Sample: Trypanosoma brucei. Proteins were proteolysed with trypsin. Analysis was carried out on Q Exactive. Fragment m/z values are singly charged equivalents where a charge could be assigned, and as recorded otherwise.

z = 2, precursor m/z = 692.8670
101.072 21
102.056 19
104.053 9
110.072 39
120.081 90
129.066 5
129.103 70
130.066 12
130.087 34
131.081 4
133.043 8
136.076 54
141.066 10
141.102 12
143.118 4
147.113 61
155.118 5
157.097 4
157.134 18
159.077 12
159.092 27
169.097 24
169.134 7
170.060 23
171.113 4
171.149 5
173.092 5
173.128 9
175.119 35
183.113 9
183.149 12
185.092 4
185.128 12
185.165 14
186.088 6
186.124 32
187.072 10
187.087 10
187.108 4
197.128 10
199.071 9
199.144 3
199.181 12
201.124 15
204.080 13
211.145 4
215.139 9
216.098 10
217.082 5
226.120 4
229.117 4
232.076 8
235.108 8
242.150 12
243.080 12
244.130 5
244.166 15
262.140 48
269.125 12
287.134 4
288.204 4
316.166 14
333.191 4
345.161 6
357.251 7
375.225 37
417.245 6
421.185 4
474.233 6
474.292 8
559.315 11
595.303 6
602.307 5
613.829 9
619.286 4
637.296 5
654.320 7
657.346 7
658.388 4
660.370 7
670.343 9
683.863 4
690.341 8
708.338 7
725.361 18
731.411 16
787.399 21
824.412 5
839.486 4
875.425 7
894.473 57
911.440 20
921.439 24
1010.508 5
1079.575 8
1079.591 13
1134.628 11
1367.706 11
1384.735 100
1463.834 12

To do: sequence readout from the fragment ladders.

Converting the precursor at m/z 692.8670 (2+) to neutral mass gives 1383.719 Da.

Reading from the C-terminal end, the y series starts at water plus a proton (19.018):
y1 147.113: +128.095 = K
y2 262.140: +115.027 = D
y3 375.225: +113.085 = L/I
y4 474.292: +99.067 = V
y5 660.370: +186.078 = W
y6 731.411: +71.041 = A
y7 894.473: +163.062 = Y
y8 1079.591: +185.118 = K(+57.02)
Step from the final y ion to the whole peptide (MH+): 305.14 = an open gap

b series (read from the N-terminus; start 1.007, a proton):
b2 159.077: +158.070 = possibly A + S, or G + T
b ion 654.320: +495.243 = an open gap
b ion 725.361: +71.041 = A
b ion 911.440: +186.079 = W
b ion 1010.508: +99.068 = V
From the end of the b ladder to the whole peptide (MH+, less water): 356.21 = an open gap

The complement of y 1079.591 lies 147.07 from b 159.077: F

Sequence with mass gaps: <gap 158.070>FK(cam)YAWVLDK. Leu and Ile weigh the same, so both are written L.

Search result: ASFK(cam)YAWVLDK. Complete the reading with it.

- AS: calculated 158.069, observed 158.070
Total: 1383.719 Da calculated, 1383.719 Da from the precursor.

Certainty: 0.90
Assigned peaks:
120.081 → imm(F)
129.103 → y1-H2O
130.087 → y1-NH3
131.081 → a2
136.076 → imm(Y)
141.066 → b2-H2O
147.113 → y1
159.077 → b2
159.092 → imm(W)
244.130 → y2-H2O
262.140 → y2
375.225 → y3
421.185 → int. YAW
474.233 → b4-NH3
474.292 → y4
613.829 → y9^2
637.296 → b5-NH3
654.320 → b5
657.346 → y10^2
660.370 → y5
683.863 → prec-H2O^2
708.338 → b6-NH3
725.361 → b6
731.411 → y6
894.473 → y7
911.440 → b7
1010.508 → b8
1079.591 → y8